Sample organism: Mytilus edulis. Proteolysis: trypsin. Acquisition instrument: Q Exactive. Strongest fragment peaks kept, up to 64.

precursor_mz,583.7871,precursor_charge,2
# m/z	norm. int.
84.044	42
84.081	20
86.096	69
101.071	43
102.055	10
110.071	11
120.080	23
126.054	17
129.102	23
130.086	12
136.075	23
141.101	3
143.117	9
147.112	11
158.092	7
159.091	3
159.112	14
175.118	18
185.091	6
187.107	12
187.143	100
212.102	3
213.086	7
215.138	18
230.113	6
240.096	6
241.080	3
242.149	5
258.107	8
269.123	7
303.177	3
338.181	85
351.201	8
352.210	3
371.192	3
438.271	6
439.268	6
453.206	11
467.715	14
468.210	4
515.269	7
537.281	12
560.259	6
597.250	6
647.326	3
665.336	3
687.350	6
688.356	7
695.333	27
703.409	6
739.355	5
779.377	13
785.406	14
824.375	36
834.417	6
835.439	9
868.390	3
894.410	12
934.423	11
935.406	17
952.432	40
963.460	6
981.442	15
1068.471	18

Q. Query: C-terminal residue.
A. Arginine, i.e. R.

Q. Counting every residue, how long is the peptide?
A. Residues: 9.

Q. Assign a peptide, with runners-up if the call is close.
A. TLQEIEDYR - 99%

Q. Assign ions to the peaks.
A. 175.118 = y1 | 338.181 = y2 | 453.206 = y3 | 695.333 = y5 | 824.375 = y6 | 952.432 = y7 | 215.138 = b2 | 158.092 = y1-NH3 | 934.423 = y7-H2O | 935.406 = y7-NH3 | 467.715 = y7-H2O++ | 468.210 = y7-NH3++ | 187.143 = a2 | 230.113 = int QE-CO | 240.096 = int QE-H2O | 242.149 = int LQ | 258.107 = int QE | 371.192 = int LQE | 84.044 = imm E-H2O | 86.096 = imm L/I | 101.071 = imm Q | 102.055 = imm E | 136.075 = imm Y